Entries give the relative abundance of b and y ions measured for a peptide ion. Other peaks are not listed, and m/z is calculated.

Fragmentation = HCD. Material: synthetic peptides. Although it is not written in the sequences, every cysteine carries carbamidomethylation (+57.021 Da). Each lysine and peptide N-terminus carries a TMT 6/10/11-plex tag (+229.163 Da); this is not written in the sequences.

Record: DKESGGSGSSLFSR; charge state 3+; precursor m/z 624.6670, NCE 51
175.119 100 y1
262.151 21 y2
345.197 69 b1
351.731 8 b2++
409.219 16 y3
416.252 15 b3++
459.768 11 b4++
488.279 12 b5++
516.790 24 b6++
522.303 10 y4
560.306 25 b7++
588.817 44 b8++
609.336 12 y5
632.333 16 b9++
696.367 6 y6
753.389 7 y7
764.402 3 y13++
831.498 3 b3
840.421 4 y8
897.442 4 y9
954.464 9 y10
1041.496 12 y11
1119.605 3 b7
1170.539 4 y12

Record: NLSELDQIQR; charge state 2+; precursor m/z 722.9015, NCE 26
175.119 28 y1
303.178 4 y2
344.213 23 b1
416.262 3 y3
457.297 17 b2
544.320 100 y4
659.347 7 y5
673.372 20 b4
772.431 16 y6
786.456 10 b5
901.474 89 y7
988.506 25 y8
1029.541 25 b7
1101.590 19 y9
1142.625 18 b8
1270.684 16 b9

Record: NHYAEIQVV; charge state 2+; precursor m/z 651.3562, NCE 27
118.086 1 y1
217.155 4 y2
345.213 3 y3
358.190 2 b4++
422.711 28 b5++
479.253 21 b6++
479.753 10 y8++
481.272 2 b2
543.282 100 b7++
592.817 27 b8++
644.335 3 b3
715.372 3 b4
844.415 9 b5
957.499 12 b6
958.499 5 y8
1085.558 5 b7

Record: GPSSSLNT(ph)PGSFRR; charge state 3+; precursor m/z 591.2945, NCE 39
175.119 30 y1
239.648 2 y3++
283.164 4 y4++
287.192 7 b1
311.675 2 y5++
331.220 2 y2
360.201 100 y6++
471.276 6 b3
558.308 20 b4
565.320 9 y4
622.342 5 y5
645.341 33 b5
719.395 9 y6
758.425 15 b6
872.468 16 b7

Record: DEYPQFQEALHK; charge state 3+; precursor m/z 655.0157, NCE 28
257.171 57 y2++
313.713 14 y3++
349.232 14 y4++
376.276 57 y1
513.335 100 y2
626.419 43 y3
637.303 71 b3
697.456 29 y4
826.498 14 y5
862.414 57 b5
1009.483 14 b6

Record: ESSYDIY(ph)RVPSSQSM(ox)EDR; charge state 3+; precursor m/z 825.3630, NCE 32
175.119 82 y1
290.146 41 y2
359.213 23 b1
446.245 7 b2
526.719 11 y9++
533.277 7 b3
653.256 7 y5
662.295 61 b8++
696.340 11 b4
711.829 61 b9++
811.367 100 b5
832.361 45 y13++
847.387 11 b12++
911.417 8 b13++
924.451 16 b6
971.406 4 y15++
1052.431 28 y9
1058.438 8 y17++
1092.972 11 b16++
1150.485 16 b17++
1307.601 6 y11

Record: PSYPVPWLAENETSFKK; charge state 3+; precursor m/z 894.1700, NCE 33
376.276 17 y1
414.255 17 b2
534.845 33 y5++
577.318 67 b3
656.387 33 y7++
756.427 17 y9++
773.440 100 b5
954.535 67 y12++
1052.596 33 y14++